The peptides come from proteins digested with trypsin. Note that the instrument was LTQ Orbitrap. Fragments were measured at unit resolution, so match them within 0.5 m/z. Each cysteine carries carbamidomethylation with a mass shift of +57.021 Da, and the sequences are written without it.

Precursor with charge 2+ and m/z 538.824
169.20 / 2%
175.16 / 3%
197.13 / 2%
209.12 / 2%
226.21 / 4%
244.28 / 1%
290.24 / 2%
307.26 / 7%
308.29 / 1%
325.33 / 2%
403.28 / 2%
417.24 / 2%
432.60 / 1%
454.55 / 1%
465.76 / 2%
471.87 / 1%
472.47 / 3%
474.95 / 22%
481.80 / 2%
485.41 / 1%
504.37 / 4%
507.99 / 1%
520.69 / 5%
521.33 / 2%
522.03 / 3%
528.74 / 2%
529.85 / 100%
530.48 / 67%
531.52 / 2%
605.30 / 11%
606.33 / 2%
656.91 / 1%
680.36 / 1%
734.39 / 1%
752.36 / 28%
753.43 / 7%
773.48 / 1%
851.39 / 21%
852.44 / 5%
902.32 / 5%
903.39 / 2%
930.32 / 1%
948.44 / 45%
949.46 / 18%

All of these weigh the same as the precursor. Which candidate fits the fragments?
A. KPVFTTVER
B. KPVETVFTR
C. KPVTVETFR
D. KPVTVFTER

The answer is A. The matched b and y ions number 13 for A, 10 for B, 8 for C and 9 for D.

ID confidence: confident, 99%
Identified fragments:
175.16 y1
209.12 b2-NH3
226.21 b2
307.26 b3-H2O
417.24 y7-H2O++
465.76 y8-H2O++
472.47 b4
474.95 y8++
504.37 y4
529.85 p-H2O++
605.30 y5
606.33 y5 isotope
752.36 y6
753.43 y6 isotope
851.39 y7
852.44 y7 isotope
902.32 b8
903.39 b8 isotope
948.44 y8
949.46 y8 isotope